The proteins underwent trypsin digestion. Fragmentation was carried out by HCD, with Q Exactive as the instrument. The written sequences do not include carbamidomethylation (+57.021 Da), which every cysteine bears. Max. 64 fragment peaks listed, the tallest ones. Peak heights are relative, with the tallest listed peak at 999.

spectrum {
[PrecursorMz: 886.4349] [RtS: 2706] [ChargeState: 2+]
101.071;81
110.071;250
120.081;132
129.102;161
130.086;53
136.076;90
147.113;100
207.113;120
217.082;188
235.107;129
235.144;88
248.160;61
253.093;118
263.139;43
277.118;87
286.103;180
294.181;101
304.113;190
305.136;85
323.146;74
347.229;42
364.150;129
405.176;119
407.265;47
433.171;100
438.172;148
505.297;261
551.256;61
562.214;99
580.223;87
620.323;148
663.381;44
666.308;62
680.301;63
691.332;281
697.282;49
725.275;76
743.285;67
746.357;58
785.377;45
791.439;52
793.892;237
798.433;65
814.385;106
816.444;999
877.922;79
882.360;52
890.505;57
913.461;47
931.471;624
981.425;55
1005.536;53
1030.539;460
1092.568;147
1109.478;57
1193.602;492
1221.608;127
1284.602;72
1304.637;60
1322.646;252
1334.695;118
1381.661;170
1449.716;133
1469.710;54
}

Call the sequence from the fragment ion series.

The precursor m/z of 886.4349 at charge 2+ translates to a neutral mass of 1770.855 Da.

Here is the y series, read from the C-terminus and starting from water plus a proton (19.018):
y1 147.113: +128.095 = K
y2 294.181: +147.068 = F
y3 407.265: +113.084 = L/I
y5 663.381: +256.116 = a mass that would fit Q + Q
y6 791.439: +128.058 = Q
y7 890.505: +99.066 = V
y8 1005.536: +115.031 = D
y9 1092.568: +87.032 = S
y10 1221.608: +129.040 = E
y11 1334.695: +113.087 = L/I
y12 1449.716: +115.021 = D
How far from the last y ion to MH+? 322.15 = a gap, left open

b ladder as read from the N-terminus, with a proton (1.007) as the base:
b? 323.146: +322.139 = a gap, left open
b? 438.172: +115.026 = D
b? 551.256: +113.084 = L/I
b? 680.301: +129.045 = E
b? 882.360: +202.059 = possibly A + M, or D + S
b? 981.425: +99.065 = V
b? 1109.478: +128.053 = Q

The steps fix [322.139 Da]DLESDVQ[256.116 Da]LFK, where a mass stands for residues that they leave open. I and L are not distinguished.

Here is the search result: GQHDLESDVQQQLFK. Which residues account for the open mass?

- GQH: calculated 322.139, observed 322.139
- QQ: calculated 256.117, observed 256.116
Peptide mass: 1770.854 Da (calculated).

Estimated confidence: 99%
Marked peaks: 147.113 = y1; 294.181 = y2; 407.265 = y3; 663.381 = y5; 791.439 = y6; 890.505 = y7; 1005.536 = y8; 1092.568 = y9; 1221.608 = y10; 1334.695 = y11; 1449.716 = y12; 793.892 = y13++; 323.146 = b3; 438.172 = b4; 551.256 = b5; 680.301 = b6; 882.360 = b8; 981.425 = b9; 1109.478 = b10; 129.102 = y1-H2O; 130.086 = y1-NH3; 785.377 = y13-NH3++; 305.136 = b3-H2O; 433.171 = b8-NH3++; 877.922 = parent-NH3++; 101.071 = Imm-Q; 110.071 = Imm-H; 120.081 = Imm-F
Likely co-fragmented peptide: TDSFEYVDPVDGTVTK, charge 2, m/z 886.91; its peaks: 217.082 = b2; 248.160 = y2; 304.113 = b3; 347.229 = y3; 505.297 = y5; 580.223 = b5; 620.323 = y6; 743.285 = b6; 816.444 = y8; 931.471 = y9; 1030.539 = y10; 1193.602 = y11; 1322.646 = y12; 1469.710 = y13